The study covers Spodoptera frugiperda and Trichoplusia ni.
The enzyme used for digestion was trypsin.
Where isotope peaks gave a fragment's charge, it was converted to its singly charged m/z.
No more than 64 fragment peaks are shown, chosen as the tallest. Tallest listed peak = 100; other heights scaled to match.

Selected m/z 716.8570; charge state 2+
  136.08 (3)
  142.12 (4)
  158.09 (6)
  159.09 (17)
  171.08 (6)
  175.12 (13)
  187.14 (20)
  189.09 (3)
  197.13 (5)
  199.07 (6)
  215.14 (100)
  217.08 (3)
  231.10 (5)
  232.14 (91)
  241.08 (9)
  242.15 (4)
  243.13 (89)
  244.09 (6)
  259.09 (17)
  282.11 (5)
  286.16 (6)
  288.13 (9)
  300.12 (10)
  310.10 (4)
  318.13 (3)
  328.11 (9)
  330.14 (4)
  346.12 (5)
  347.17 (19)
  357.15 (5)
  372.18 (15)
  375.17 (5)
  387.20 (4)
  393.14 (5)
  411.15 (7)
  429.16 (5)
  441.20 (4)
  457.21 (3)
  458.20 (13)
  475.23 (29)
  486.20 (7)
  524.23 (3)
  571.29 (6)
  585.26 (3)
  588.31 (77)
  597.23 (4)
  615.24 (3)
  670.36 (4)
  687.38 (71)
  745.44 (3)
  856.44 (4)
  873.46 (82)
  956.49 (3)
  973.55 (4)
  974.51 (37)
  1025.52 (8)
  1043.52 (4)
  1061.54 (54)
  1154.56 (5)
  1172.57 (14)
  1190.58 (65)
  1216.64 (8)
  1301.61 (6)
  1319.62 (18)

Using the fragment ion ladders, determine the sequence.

Neutral precursor mass: 1431.699 Da, from m/z 716.8570 at charge 2+.

The y-ion series, read from the C-terminus, with a start of 19.018 (water plus a proton):
y1 175.12: +156.10 = R
y2 232.14: +57.02 = G
y3 347.17: +115.03 = D
y4 475.23: +128.06 = Q
y5 588.31: +113.08 = L/I
y6 687.38: +99.07 = V
y7 873.46: +186.08 = W
y8 974.51: +101.05 = T
y9 1061.54: +87.03 = S
y10 1190.58: +129.04 = E
y11 1319.62: +129.04 = E
From the final y ion to the whole peptide (MH+): 113.09 = L/I

b fragments, read from the N-terminus, starting with one proton (1.007):
b2 243.13: +242.12 = possibly E + L/I, or K + N (order not shown)
b3 372.18: +129.05 = E

This spectrum was matched to IEESTWVLQDGR, which has a computed mass of 1431.699 Da. Note that the steps do not separate L from I.

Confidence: 99%
Ions assigned: 158.09: y1-NH3; 159.09: imm W; 171.08: internal ST-H2O; 175.12: y1; 189.09: internal ST; 199.07: internal ES-H2O; 215.14: a2; 217.08: internal ES; 231.10: internal EE-CO; 232.14: y2; 241.08: internal EE-H2O; 242.15: internal LQ; 243.13: b2; 244.09: internal QD; 259.09: internal EE; 286.16: internal WV; 288.13: internal TW; 300.12: internal EST-H2O; 318.13: internal EST; 328.11: internal EES-H2O; 330.14: y3-NH3; 346.12: internal EES; 347.17: y3; 372.18: b3; 375.17: internal STW; 387.20: internal TWV; 441.20: b4-H2O; 457.21: y4-H2O; 458.20: y4-NH3; 475.23: y4; 571.29: y5-NH3; 588.31: y5; 670.36: y6-NH3; 687.38: y6; 856.44: y7-NH3; 873.46: y7; 956.49: y8-H2O; 974.51: y8; 1043.52: y9-H2O; 1061.54: y9; 1172.57: y10-H2O; 1190.58: y10; 1301.61: y11-H2O; 1319.62: y11